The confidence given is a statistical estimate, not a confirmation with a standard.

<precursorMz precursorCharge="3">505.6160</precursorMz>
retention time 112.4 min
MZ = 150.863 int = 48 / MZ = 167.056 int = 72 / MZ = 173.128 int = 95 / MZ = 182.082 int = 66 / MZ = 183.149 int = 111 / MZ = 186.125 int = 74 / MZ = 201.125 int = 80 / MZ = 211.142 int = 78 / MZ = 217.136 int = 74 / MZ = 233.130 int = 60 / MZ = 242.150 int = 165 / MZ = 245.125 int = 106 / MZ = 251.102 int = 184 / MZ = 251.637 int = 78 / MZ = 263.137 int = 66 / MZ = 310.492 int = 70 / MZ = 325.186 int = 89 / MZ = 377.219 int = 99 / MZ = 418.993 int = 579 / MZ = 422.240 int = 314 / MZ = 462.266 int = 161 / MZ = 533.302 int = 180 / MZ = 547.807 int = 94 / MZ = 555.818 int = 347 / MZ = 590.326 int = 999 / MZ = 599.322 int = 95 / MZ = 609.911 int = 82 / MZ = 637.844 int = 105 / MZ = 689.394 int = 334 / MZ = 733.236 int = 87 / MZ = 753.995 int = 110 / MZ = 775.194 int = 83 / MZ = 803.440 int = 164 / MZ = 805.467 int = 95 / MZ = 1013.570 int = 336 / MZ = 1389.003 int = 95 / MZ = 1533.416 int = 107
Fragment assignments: y4 at 462.266, y5 +A at 533.302, y6 +G at 590.326, y7 +V at 689.394, y8 +N at 803.440, y10 +PI at 1013.570, y11++ +P at 555.818, b3 +AGI at 242.150, b6 +YPP at 599.322, y2-NH3 at 245.125, internal SL-CO at 173.128, internal SL at 201.125, internal PIN at 325.186, internal PPIN at 422.240
Call: AGIYPPINVGASLSR [secure, 99%]
Formula: C68H111N19O20
Calculated mass: 1513.8253 Da
Precursor mass error: +0.6 ppm
Explained intensity: 58%
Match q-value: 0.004
Protein match: A-type ATP synthase subunit B (atpB, R9T4G3)
Location: 338-352
Precursor neutral mass: 1513.826 Da
Residues whose order the peaks leave open: A1-I3, S12-R15

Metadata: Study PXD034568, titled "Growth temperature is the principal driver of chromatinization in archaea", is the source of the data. Recorded for this sample: organism: Methanomassiliicoccus luminyensis; strain: DSM 25720; material: cells; extract: whole cell extract; time: 10 days growth. Digestion was done with trypsin. The instrument was Q Exactive, and the fragmentation method was HCD.